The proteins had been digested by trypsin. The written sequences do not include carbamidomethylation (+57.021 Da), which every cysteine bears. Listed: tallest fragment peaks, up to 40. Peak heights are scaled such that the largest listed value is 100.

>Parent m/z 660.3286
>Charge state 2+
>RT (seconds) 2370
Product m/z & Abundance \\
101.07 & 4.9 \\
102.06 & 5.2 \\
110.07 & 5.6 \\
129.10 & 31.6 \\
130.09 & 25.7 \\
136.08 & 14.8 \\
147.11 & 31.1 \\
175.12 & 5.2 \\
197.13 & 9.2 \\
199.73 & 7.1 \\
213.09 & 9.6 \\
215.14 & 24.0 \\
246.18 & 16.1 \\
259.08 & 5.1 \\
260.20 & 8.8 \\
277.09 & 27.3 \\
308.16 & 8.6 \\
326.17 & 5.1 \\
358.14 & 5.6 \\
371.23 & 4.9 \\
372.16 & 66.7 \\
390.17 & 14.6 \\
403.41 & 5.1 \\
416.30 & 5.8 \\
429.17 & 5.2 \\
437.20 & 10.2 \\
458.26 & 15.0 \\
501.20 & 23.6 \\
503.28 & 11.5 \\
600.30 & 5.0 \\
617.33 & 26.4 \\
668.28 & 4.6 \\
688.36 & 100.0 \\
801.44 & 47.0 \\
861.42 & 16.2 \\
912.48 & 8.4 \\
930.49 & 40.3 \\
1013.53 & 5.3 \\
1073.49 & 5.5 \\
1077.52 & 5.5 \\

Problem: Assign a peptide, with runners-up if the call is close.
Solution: ELM[Oxidation]ELANDQLK
Certainty: near certain, 99%

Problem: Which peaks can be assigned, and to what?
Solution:
147.11	y1+
260.20	y2+
503.28	y4+
617.33	y5+
688.36	y6+
801.44	y7+
930.49	y8+
1077.52	y9+
390.17	b3+
129.10	y1-H2O+
130.09	y1-NH3+
371.23	y3-NH3+
600.30	y5-NH3+
912.48	y8-H2O+
1013.53	y9-CH4SO+
326.17	b3-CH4SO+
372.16	b3-H2O+
501.20	b4-H2O+
102.06	a1+
215.14	a2+
259.08	M[Oxidation]E-H2O internal
277.09	M[Oxidation]E internal
358.14	NDQ internal
429.17	ANDQ internal
101.07	immonium Q